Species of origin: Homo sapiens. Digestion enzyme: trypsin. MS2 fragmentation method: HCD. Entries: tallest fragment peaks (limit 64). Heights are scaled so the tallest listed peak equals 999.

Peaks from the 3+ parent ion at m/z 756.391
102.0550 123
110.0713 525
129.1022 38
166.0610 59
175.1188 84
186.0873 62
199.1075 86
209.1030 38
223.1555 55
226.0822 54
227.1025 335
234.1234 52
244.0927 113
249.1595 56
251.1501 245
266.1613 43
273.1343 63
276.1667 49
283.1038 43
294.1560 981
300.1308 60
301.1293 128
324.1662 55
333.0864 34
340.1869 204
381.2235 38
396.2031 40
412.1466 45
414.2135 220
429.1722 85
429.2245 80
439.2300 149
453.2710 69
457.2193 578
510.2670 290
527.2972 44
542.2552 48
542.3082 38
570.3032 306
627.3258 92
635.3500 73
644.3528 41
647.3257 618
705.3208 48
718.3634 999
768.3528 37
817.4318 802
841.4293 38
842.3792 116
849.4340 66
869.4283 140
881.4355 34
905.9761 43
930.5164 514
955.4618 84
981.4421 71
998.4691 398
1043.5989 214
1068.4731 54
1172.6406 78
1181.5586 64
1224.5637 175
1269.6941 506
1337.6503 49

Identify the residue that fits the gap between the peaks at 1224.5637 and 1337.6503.
The distance between the peaks is 113.0866, which fits the residue mass of leucine or isoleucine (L/I), 113.0841.

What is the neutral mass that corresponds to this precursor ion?
The value is 2266.151 Da, the product of (m/z − 1.00728) and 3.

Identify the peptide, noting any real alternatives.
[Carbamyl]-IHYIGQNEPELLVAHAYTR
Confidence in the match: 99%

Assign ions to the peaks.
102.0550 imm(E)
110.0713 imm(H)
129.1022 a1
175.1188 y1
186.0873 int(GQ)
199.1075 int(EP-CO)
209.1030 int(AH)
226.0822 int(NE-H2O)
227.1025 int(EP)
244.0927 int(NE)
266.1613 a2
273.1343 int(HY-CO)
276.1667 y2
294.1560 b2
300.1308 int(GQN)
301.1293 int(HY)
324.1662 y5²⁺
340.1869 int(PEL)
414.2135 int(HYI)
429.1722 int(GQNE)
429.2245 a3
439.2300 y3
453.2710 int(PELL)
457.2193 b3
510.2670 y4
542.3082 a4
570.3032 b4
627.3258 b5
635.3500 y11²⁺
647.3257 y5
718.3634 y6
817.4318 y7
841.4293 a7
849.4340 y15²⁺
869.4283 b7
905.9761 y16²⁺
930.5164 y8
981.4421 b8-NH3
998.4691 b8
1043.5989 y9
1172.6406 y10
1224.5637 b10
1269.6941 y11
1337.6503 b11

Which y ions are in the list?
y1, y2, y3, y4, y5, y6, y7, y8, y9, y10, y11, y15 and y16.

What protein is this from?
Heme oxygenase 2 (HMOX2, P30519), residues 138 to 156.

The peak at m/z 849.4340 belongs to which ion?
The signal at m/z 849.4340 is annotated y15²⁺: the last 15 residues (GQNEPELLVAHAYTR), charge 2+.